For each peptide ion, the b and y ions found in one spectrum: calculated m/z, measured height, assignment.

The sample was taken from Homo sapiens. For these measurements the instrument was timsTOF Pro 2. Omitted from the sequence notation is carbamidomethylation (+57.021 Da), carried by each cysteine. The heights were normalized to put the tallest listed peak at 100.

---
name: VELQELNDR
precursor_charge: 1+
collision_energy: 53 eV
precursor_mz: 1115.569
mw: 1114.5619
mz: [470.261,517.273,712.388,887.458,1016.501]
height: [64,60,83,67,100]
label: ["b4","y4","b6","y7","y8"]

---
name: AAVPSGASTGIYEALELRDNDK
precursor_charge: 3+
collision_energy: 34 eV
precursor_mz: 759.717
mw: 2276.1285
mz: [242.150,483.256,501.764,554.293,683.336,760.395,768.389,818.912,862.429,889.437,926.458,969.974,1002.521,1018.500,1202.601,1365.664,1535.770]
height: [31,8,23,20,14,42,23,17,17,12,33,30,7,100,11,12,12]
label: ["b3","b6","y8 2+","b7","y11 2+","y6","y13 2+","y14 2+","y15 2+","y7","y17 2+","y18 2+","y8","y19 2+","y10","y11","y13"]

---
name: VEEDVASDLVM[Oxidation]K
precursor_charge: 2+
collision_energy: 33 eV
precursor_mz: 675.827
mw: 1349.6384
mz: [229.118,294.148,358.161,393.217,473.188,506.301,572.256,621.328,643.293,708.360,730.325,779.397,845.352,878.465,958.436,993.492,1057.505,1122.535,1204.540,1251.577]
height: [19,15,32,34,33,18,49,23,22,26,15,100,19,21,17,17,10,13,16,15]
label: ["b2","y2","b3","y3","b4","y4","b5","y5","b6","y6","b7","y7","b8","y8","b9","y9","b10","y10","b11","y11"]

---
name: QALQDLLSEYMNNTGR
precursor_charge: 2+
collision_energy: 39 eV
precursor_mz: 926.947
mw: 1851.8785
mz: [313.187,333.188,441.246,447.231,556.273,561.274,669.357,692.314,782.441,855.378,984.420,998.515,1071.452,1161.579,1184.536,1297.620,1406.662,1412.647,1540.706]
height: [40,38,10,42,54,21,67,34,66,100,26,22,75,8,38,50,42,10,21]
label: ["b3","y3","b4","y4","b5","y5","b6","y6","b7","y7","y8","b9","y9","b10","y10","y11","b12","y12","y13"]

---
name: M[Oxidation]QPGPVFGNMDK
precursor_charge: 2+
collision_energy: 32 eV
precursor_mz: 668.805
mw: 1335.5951
mz: [564.245,711.313,907.434,964.456,1061.508,1075.470]
height: [86,69,37,72,100,17]
label: ["y5","y6","y8","y9","y10","b10"]

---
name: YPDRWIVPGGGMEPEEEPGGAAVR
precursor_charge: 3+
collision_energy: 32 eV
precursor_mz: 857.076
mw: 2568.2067
mz: [345.224,376.150,507.746,514.272,530.305,556.273,571.293,599.804,620.794,627.357,665.324,686.314,718.331,729.845,743.336,756.400,778.372,820.373,831.415,842.893,869.907,885.442,907.414,930.483,971.936,1014.485,1111.538,1113.002,1141.579,1198.600,1240.580,1329.641,1458.683,1485.664]
height: [28,17,28,15,18,100,24,18,28,40,40,22,13,53,39,4,26,89,16,32,15,21,23,55,17,12,35,29,17,10,8,4,4,20]
label: ["y3","b3","y10 2+","b8 2+","y6","y11 2+","b10 2+","b11 2+","y12 2+","y7","b12 2+","y13 2+","b5","b13 2+","y15 2+","y8","b14 2+","y17 2+","b6","b15 2+","y18 2+","y9","b16 2+","b7","b17 2+","y10","y11","b21 2+","b10","b11","y12","b12","b13","y15"]

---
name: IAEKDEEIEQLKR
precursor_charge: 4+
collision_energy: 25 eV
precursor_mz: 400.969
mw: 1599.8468
mz: [272.682,303.214,393.745,416.298,442.266,458.267,522.788,544.357,580.301,644.349,673.399,686.336,713.875,786.483,815.378,915.526,1159.595]
height: [10,29,26,35,42,21,26,30,59,29,100,31,24,26,4,15,26]
label: ["y4 2+","y2","y6 2+","y3","b4","y7 2+","y8 2+","y4","y9 2+","y10 2+","y5","b6","b12 2+","y6","b7","y7","y9"]

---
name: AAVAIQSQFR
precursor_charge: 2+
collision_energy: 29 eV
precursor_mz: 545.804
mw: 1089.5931
mz: [242.150,313.187,322.187,426.271,450.246,537.278,665.337,769.420,778.421,849.458,916.489,948.526,1019.563]
height: [21,13,8,9,12,50,79,4,59,100,7,23,9]
label: ["b3","b4","y2","b5","y3","y4","y5","b8","y6","y7","b9","y8","y9"]

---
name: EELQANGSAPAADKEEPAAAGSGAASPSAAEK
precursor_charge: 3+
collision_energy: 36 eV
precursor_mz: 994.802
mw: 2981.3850
mz: [347.193,372.177,488.241,500.235,571.272,602.314,671.833,685.315,689.346,742.337,760.384,800.876,820.874,829.369,831.421,888.442,900.406,904.919,922.437,940.437,957.956,975.474,975.956,997.458,1004.466,1032.496,1042.000,1047.982,1068.496,1076.493,1077.519,1103.533,1112.012,1121.035,1139.533,1147.530,1149.546,1174.570,1191.046,1206.567,1239.573,1242.086,1318.607,1342.660,1418.647]
height: [54,73,58,49,44,64,74,30,88,52,93,79,53,19,47,70,47,38,41,65,20,48,100,19,22,83,89,62,20,59,46,52,51,46,51,84,60,23,21,53,81,10,30,30,34]
label: ["y3","b3","y11 2+","b4","b5","y6","y16 2+","b6","y7","b7","y8","y18 2+","b16 2+","b8","y9","y10","b9","b18 2+","y20 2+","b19 2+","y21 2+","y11","b20 2+","b10","b21 2+","y12","y23 2+","b22 2+","b11","b23 2+","y24 2+","y13","b24 2+","y25 2+","b12","b25 2+","y26 2+","y14","b26 2+","y27 2+","b27 2+","y28 2+","b29 2+","y16","b31 2+"]